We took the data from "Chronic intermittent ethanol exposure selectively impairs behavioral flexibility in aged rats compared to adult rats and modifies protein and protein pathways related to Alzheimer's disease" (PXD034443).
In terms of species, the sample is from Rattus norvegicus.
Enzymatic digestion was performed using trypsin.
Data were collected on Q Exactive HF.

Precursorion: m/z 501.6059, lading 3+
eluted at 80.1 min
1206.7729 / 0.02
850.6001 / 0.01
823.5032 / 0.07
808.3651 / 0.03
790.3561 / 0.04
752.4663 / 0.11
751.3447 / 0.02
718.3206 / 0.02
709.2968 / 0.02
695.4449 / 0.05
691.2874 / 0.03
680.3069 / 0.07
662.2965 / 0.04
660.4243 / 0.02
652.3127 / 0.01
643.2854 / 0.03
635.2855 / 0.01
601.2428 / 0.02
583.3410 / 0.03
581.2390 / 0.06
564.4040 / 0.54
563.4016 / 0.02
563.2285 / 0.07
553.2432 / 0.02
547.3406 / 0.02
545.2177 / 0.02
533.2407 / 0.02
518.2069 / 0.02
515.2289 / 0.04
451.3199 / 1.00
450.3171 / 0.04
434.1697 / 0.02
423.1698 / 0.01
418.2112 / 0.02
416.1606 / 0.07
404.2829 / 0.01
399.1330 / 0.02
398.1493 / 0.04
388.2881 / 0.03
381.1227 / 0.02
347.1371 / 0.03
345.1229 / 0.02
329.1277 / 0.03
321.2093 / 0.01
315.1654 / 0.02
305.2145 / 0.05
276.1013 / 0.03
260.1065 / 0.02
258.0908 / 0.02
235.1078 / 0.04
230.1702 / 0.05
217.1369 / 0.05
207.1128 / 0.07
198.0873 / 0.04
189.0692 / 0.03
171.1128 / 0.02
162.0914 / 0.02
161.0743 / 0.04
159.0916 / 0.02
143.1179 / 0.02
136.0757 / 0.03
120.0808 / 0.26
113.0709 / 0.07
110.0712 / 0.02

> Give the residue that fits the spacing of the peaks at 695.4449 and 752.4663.
Observed 57.0214, residue mass 57.0215, matched to glycine (G).

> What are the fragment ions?
451.3199 [y1] | 564.4040 [y2] | 120.0808 [imm(F)] | 752.4663 [y4] | 563.2285 [b6-H2O] | 207.1128 [a2] | 680.3069 [b7] | 823.5032 [y5] | 581.2390 [b6] | 305.2145 [tag ion] | 695.4449 [y3] | 161.0743 [MG-CO internal] | 662.2965 [b7-H2O] | 790.3561 [b9-H2O] | 235.1078 [b2] | 189.0692 [MG internal] | 808.3651 [b9] | 347.1371 [MGSA internal] | 276.1013 [SMG internal] | 258.0908 [SMG-H2O internal] | 315.1654 [GSAV internal] | 260.1065 [AGM internal] | 171.1128 [AV internal] | 553.2432 [a6] | 143.1179 [AV-CO internal] | 751.3447 [b8] | 652.3127 [a7] | 423.1698 [b4]

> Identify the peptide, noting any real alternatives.
FSMGSAVAGMLK(tmtpro) (prob. 99%)